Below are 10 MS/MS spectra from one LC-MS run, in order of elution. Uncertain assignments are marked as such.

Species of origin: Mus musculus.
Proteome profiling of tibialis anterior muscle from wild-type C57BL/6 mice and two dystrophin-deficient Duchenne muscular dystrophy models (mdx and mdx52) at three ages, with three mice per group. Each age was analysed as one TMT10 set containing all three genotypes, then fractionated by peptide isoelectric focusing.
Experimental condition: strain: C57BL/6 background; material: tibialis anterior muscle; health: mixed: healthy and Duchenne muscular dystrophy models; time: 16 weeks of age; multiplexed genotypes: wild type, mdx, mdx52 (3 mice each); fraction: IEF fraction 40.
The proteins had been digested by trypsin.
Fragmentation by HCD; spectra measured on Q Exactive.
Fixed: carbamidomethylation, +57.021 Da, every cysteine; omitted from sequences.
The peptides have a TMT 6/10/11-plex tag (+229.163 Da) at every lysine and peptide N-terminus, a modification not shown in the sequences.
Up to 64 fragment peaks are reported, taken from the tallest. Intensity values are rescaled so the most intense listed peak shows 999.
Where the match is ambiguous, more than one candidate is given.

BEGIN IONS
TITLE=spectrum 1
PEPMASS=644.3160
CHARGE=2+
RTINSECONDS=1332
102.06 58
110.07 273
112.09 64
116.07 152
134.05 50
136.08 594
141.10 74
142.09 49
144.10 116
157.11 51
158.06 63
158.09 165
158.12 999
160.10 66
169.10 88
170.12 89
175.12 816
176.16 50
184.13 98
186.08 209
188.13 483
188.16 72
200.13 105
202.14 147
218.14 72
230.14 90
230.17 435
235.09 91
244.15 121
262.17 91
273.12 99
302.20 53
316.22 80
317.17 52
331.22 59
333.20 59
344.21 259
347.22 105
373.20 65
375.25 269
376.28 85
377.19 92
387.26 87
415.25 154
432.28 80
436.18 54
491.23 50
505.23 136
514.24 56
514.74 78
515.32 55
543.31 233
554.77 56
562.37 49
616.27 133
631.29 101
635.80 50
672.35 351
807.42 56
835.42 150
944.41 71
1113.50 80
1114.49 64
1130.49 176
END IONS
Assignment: NAQEYYDR 99%
Mods: only the fixed ones | Formula: C53[13C]4H83N14[15N]O19 | Matched intensity: 43% | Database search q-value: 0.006 | Order not fixed by the main ion series: Y6-D7
Peak identities:
  102.06 E immonium
  112.09 R-NH3 immonium
  136.08 Y immonium
  157.11 y1-H2O
  158.09 y1-NH3
  175.12 y1
  230.17 tag ion
  273.12 y2-NH3
  316.22 a1
  344.21 b1
  387.26 a2
  415.25 b2
  436.18 y3-NH3
  515.32 a3
  543.31 b3
  616.27 y4
  635.80 p-NH3²⁺
  672.35 b4
  807.42 a5
  835.42 b5
  944.41 y7
  1113.50 b7

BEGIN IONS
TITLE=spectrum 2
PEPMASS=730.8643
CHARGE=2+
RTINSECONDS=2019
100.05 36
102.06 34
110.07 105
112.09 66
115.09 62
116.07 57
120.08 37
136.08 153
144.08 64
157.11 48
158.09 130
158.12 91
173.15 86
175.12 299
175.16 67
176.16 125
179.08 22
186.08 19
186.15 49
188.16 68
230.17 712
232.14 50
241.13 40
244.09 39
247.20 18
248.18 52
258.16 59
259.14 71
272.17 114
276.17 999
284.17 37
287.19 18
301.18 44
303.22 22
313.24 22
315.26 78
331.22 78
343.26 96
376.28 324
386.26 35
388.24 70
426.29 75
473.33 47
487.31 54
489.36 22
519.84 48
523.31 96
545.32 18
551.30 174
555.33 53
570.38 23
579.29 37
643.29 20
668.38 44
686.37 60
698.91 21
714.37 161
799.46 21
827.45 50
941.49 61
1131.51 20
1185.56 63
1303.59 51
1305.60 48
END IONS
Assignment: TGYYLNEDTR 99%
Mods: only the fixed ones | Formula: C61[13C]4H98N15[15N]O22 | Matched intensity: 59% | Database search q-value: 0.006 | Order not fixed by the main ion series: E7-D8
Peak identities:
  102.06 E immonium
  112.09 R-NH3 immonium
  136.08 Y immonium
  157.11 y1-H2O
  158.09 y1-NH3
  175.12 y1
  230.17 tag ion
  244.09 internal-NE
  258.16 y2-H2O
  259.14 y2-NH3
  276.17 y2
  303.22 a1
  331.22 b1
  388.24 b2
  523.31 a3
  551.30 b3
  686.37 a4
  714.37 b4
  799.46 a5
  827.45 b5
  941.49 b6
  1185.56 b8

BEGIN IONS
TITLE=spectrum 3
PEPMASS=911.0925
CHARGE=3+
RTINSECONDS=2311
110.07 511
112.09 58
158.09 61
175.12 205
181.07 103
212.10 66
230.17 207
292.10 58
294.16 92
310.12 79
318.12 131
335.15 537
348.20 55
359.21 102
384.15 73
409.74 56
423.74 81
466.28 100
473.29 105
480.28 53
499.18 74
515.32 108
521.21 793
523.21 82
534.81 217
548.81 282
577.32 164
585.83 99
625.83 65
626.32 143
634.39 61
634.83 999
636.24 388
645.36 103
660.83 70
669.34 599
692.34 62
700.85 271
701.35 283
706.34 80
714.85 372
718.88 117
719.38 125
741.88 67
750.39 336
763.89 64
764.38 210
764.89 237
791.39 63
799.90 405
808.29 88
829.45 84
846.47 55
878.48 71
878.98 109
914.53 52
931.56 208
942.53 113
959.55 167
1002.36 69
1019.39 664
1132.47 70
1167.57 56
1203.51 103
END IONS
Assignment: ERFPSLHGDCVALPNGDDGECR isolated at M+1 99%
Mods: only the fixed ones | Formula: C110[13C]4H177N34[15N]O39S2 | Matched intensity: 72% | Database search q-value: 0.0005 | Order not fixed by the main ion series: F3-S5, P14-N15, G16-D17, G19-E20
Peak identities:
  110.07 H immonium
  112.09 R-NH3 immonium
  158.09 y1-NH3
  175.12 y1
  212.10 internal-PN
  230.17 tag ion
  310.12 internal-HGD
  318.12 y2-NH3
  335.15 y2
  359.21 b1
  384.15 internal-PNGD
  423.74 b5²⁺
  480.28 b6²⁺
  499.18 internal-PNGDD
  515.32 b2
  521.21 y4
  548.81 b7²⁺
  577.32 b8²⁺
  625.83 b9-H2O²⁺
  626.32 b9-NH3²⁺
  634.39 a3
  634.83 b9²⁺
  636.24 y5
  645.36 b3-NH3
  706.34 b10-NH3²⁺
  714.85 b10²⁺
  764.38 b11²⁺
  764.89 b11²⁺+i
  791.39 b12-NH3²⁺
  799.90 b12²⁺
  808.29 y7
  829.45 b5-NH3
  846.47 b5
  931.56 a6
  942.53 b6-NH3
  959.55 b6
  1002.36 y9-NH3
  1019.39 y9
  1132.47 y10
  1203.51 y11

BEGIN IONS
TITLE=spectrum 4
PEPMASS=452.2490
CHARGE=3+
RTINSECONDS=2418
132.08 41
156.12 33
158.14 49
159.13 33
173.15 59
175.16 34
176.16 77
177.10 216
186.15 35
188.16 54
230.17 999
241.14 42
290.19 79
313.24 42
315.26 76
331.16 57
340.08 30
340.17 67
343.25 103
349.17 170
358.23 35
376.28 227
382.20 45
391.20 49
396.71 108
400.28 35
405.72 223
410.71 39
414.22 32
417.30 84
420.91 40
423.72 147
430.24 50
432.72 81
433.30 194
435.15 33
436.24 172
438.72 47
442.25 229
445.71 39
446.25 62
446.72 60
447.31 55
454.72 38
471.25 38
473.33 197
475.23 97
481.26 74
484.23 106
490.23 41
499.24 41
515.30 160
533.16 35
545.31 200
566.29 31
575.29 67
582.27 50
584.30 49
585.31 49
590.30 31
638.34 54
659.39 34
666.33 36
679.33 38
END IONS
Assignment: LSDIPEGK with a calcium ion in place of two protons (+37.947 Da); the site is not settled 90%
Peak identities:
  230.17 tag ion
  315.26 a1
  340.17 y4-H2O²⁺
  343.25 b1
  349.17 y4²⁺
  376.28 y1
  396.71 y5-H2O²⁺
  405.72 y5²⁺
  433.30 y2
  435.15 internal-IPE[+37.9469]G
  446.25 p-H2O³⁺
  454.72 y6-NH3²⁺
  545.31 b3
  582.27 y3-H2O
  679.33 y4-H2O

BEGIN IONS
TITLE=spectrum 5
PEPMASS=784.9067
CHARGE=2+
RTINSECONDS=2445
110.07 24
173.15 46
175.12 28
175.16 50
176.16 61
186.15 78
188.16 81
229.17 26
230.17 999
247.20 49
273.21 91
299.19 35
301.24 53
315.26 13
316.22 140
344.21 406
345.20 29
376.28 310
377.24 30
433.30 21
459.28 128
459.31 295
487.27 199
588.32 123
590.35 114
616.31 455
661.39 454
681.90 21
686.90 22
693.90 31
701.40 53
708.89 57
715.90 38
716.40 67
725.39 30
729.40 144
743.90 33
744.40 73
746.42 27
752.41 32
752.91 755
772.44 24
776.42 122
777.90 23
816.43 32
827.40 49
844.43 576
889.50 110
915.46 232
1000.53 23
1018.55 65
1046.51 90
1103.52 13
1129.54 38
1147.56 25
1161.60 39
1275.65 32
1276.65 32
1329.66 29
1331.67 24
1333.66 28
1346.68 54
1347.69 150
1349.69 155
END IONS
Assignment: NE[+14.0157]ELDAMM[+15.9949]K 85%
Mods: methylation on E2 and oxidation on M8 | Formula: C60[13C]8H115N13[15N]2O22S2 | Matched intensity: 78% | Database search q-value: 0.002 | Order not fixed by the main ion series: none
Peak identities:
  230.17 tag ion
  316.22 a1
  344.21 b1
  376.28 y1
  459.28 a2
  459.31 y2-CH4SO
  487.27 b2
  588.32 a3
  590.35 y3-CH4SO
  616.31 b3
  661.39 y4-CH4SO
  701.40 a4
  725.39 y4
  729.40 b4
  752.91 p-CH4SO²⁺
  776.42 y5-CH4SO
  816.43 a5
  827.40 b5-NH3
  844.43 b5
  889.50 y6-CH4SO
  915.46 b6
  1018.55 y7-CH4SO
  1046.51 b7
  1129.54 b8-CH4SO
  1161.60 y8-CH4SO

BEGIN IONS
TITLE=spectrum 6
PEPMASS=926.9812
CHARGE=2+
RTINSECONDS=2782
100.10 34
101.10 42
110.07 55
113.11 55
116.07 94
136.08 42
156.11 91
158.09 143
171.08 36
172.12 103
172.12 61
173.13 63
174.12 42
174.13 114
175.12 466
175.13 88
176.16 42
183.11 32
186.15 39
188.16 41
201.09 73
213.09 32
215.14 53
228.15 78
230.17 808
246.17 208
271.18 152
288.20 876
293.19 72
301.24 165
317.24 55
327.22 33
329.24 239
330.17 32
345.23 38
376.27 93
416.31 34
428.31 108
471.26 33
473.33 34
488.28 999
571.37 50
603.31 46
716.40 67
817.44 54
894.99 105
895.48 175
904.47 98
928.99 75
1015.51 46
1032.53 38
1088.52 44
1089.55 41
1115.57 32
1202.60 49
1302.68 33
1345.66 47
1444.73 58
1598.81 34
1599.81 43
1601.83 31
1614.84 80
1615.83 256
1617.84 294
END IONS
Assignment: VVETM[+31.9898]QSTLDAEIR 90%
Mods: dioxidation on M5 | Formula: C74[13C]4H134N19[15N]O29S | Matched intensity: 58% | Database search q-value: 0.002 | Order not fixed by the main ion series: E3-M5, A11-E12
Peak identities:
  158.09 y1-NH3
  175.12 y1
  201.09 internal-AE
  215.14 internal-TL
  230.17 tag ion
  271.18 y2-NH3
  288.20 y2
  301.24 a1
  329.24 b1
  330.17 internal-VET
  428.31 b2
  471.26 y4-NH3
  488.28 y4
  603.31 y5
  716.40 y6
  817.44 y7
  904.47 y8
  1015.51 y9-NH3
  1032.53 y9

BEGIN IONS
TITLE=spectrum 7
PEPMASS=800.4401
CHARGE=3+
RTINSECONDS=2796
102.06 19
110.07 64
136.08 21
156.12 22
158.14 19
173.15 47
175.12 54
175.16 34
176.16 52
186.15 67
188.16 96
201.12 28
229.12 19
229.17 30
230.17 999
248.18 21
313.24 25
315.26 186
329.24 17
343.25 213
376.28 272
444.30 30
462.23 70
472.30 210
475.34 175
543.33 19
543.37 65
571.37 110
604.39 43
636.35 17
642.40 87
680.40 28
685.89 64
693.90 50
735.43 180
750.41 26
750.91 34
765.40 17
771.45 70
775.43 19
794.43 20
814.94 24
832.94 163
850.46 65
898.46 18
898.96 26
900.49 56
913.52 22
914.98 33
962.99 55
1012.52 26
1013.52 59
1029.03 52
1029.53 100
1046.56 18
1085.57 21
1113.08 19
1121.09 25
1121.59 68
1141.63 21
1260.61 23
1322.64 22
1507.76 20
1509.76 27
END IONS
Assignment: no confident match

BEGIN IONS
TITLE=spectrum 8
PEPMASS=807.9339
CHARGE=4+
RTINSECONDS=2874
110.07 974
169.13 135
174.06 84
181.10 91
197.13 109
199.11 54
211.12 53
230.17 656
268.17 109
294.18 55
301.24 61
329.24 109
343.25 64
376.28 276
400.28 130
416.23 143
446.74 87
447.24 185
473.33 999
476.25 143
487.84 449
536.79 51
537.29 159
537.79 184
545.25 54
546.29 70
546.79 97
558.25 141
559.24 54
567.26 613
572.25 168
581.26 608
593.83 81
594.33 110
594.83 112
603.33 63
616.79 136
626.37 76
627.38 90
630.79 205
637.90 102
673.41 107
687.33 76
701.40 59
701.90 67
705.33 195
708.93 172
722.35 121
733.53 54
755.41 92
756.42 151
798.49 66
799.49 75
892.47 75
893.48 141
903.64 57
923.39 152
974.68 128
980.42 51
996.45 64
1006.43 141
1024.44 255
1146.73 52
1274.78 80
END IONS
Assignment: ADSSDW[+31.9898]THVLQDPVAAGAGDAGLKK 90%
Mods: dioxidation on W6 | Formula: C132[13C]12H229N34[15N]3O46 | Matched intensity: 52% | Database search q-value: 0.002 | Order not fixed by the main ion series: A1-D2, S3-D5, Q11-V14, G17-A18, G19-D20, G22-L23
Peak identities:
  110.07 H immonium
  169.13 internal-PV-CO
  197.13 internal-PV
  230.17 tag ion
  268.17 internal-PVA
  376.28 y1
  416.23 b2
  487.84 y5²⁺
  572.25 b8-H2O²⁺
  581.26 b8²⁺
  630.79 b9²⁺
  637.90 y9²⁺
  673.41 y10²⁺
  687.33 b10²⁺
  705.33 b5
  708.93 y11²⁺
  733.53 y2
  903.64 y4
  923.39 b6
  974.68 y5
  996.45 a7
  1006.43 b7-H2O
  1024.44 b7
  1146.73 y7
  1274.78 y9

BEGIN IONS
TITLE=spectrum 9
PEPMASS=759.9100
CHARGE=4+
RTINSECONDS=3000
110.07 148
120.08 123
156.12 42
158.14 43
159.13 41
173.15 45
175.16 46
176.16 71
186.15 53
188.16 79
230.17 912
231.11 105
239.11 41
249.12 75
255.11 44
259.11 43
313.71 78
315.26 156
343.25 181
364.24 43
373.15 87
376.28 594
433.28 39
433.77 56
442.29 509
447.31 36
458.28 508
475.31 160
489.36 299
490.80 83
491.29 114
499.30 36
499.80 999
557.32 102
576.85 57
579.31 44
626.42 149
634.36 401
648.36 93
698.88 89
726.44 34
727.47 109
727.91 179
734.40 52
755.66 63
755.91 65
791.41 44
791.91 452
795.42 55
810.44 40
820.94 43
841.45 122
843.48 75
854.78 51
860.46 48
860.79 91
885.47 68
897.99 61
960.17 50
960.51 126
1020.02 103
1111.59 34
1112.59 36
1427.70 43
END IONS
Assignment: IDW[+3.9949]FKDEADVLEDDRTHIK 90%
Mods: oxidation to kynurenine on W3 | Formula: C127[13C]12H217N30[15N]3O42 | Matched intensity: 83% | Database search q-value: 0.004 | Order not fixed by the main ion series: none
Peak identities:
  110.07 H immonium
  120.08 F immonium
  230.17 tag ion
  239.11 internal-TH
  313.71 y3²⁺
  315.26 a1
  343.25 b1
  364.24 y4²⁺
  376.28 y1
  433.28 y5-H2O²⁺
  433.77 y5-NH3²⁺
  442.29 y5²⁺
  458.28 b2
  489.36 y2
  490.80 y6-H2O²⁺
  491.29 y6-NH3²⁺
  499.80 y6²⁺
  557.32 y7²⁺
  576.85 b5²⁺
  626.42 y3
  634.36 b6²⁺
  648.36 b3
  698.88 b7²⁺
  727.47 y4
  727.91 y10²⁺
  734.40 b8²⁺
  755.66 p-NH3⁴⁺
  755.91 p-NH3⁴⁺+i
  791.91 b9²⁺
  795.42 b4
  810.44 internal-DW[+3.9949]FK
  820.94 y12²⁺
  841.45 b10²⁺
  860.46 y17³⁺
  860.79 y17³⁺+i
  885.47 y13²⁺
  897.99 b11²⁺
  1020.02 b13²⁺
  1112.59 y15-H2O²⁺

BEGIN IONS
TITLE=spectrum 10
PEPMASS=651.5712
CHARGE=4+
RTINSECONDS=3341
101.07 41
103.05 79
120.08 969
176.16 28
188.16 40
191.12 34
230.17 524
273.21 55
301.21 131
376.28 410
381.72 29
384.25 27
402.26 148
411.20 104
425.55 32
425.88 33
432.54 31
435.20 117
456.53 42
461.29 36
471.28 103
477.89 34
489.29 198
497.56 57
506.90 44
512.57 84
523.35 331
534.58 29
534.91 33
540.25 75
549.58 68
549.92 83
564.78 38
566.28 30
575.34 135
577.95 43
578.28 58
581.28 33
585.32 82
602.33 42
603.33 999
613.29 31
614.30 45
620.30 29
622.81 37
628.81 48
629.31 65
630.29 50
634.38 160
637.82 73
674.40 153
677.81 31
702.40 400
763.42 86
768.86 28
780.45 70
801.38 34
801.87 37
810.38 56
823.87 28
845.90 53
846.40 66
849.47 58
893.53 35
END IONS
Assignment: unassigned